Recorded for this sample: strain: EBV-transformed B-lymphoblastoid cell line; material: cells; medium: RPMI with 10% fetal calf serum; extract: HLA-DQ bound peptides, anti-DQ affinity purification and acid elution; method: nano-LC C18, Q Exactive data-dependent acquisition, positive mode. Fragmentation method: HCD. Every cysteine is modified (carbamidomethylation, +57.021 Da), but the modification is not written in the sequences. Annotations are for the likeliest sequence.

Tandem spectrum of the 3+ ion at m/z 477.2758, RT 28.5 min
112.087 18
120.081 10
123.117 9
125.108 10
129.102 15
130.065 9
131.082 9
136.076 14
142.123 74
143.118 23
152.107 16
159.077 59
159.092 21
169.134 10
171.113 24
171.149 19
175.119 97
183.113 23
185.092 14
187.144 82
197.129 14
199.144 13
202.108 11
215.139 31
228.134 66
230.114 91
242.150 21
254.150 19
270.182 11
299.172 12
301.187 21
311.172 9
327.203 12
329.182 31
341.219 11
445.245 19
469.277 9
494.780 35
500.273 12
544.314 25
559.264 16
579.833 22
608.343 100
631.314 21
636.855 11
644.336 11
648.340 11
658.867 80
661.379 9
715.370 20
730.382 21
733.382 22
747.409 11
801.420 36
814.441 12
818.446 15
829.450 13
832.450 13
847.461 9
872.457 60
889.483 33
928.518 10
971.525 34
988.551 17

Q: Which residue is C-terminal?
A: Arginine, written R.

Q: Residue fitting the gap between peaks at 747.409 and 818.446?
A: Difference 71.037, in line with alanine (A) (residue mass 71.037).

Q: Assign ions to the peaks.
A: y1 (175.119), y4 (648.340), y5 (747.409), y6 (818.446), y7 (889.483), y7++ (445.245), y8 (988.551), y8++ (494.780), y9++ (544.314), y10++ (579.833), y11++ (608.343), y12++ (658.867), b2 (215.139), y3-NH3 (500.273), y4-NH3 (631.314), y5-NH3 (730.382), y6-NH3 (801.420), y7-NH3 (872.457), y8-NH3 (971.525), b2-H2O (197.129), b3-H2O (254.150), a2 (187.144), TG-CO internal (131.082), AV-CO internal (143.118), TG internal (159.077), AV internal (171.113), VV-CO internal (171.149), VV internal (199.144), GAV internal (228.134), TGA internal (230.114), VAA internal (242.150), AVV internal (270.182), GAVV internal (327.203), TGAV internal (329.182), AVVA internal (341.219), R-NH3 immonium (112.087), W immonium (159.092)

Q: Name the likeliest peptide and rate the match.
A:
- ITGAVVAAVMWRR (confidence 0.99)

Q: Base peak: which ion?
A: Peak at m/z 608.343, assigned y11++: the last 11 residues (GAVVAAVMWRR), charge 2+.

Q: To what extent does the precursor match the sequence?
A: The theoretical m/z is 477.2747, which gives an error of +2.2 ppm.

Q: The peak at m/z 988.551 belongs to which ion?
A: The peak at m/z 988.551 is y8: the last 8 residues (VAAVMWRR), charge 1+.

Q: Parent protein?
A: HLA class I histocompatibility antigen, A alpha chain (HLA-A, P04439), residues 322 to 334.